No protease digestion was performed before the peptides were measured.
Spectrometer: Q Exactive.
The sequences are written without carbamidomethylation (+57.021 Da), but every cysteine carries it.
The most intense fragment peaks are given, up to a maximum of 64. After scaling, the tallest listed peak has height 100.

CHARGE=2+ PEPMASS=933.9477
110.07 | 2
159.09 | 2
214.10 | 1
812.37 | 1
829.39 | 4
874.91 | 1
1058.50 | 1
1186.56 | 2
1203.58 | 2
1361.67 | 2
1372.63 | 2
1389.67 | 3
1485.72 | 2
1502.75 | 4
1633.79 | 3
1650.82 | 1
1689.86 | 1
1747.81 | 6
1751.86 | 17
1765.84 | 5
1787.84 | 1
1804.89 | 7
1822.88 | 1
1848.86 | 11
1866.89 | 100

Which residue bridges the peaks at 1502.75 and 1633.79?
The interval measures 131.04 and matches methionine (M), residue mass 131.04.

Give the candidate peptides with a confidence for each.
{"DSRRAQDFVQWLMNT": "99%"}

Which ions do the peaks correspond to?
- 1866.89: prec
- 1751.86: y14
- 1502.75: b12
- 829.39: b7
- 1633.79: b13
- 1389.67: b11
- 1203.58: b10
- 1372.63: b11-NH3
- 1186.56: b10-NH3
- 159.09: imm W
- 1485.72: b12-NH3
- 1361.67: a11
- 812.37: b7-NH3
- 1058.50: b9-NH3

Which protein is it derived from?
Pro-glucagon (GCG, P01275, Homo sapiens), residues 67 to 81; the same sequence is also encoded elsewhere (other genes: 1).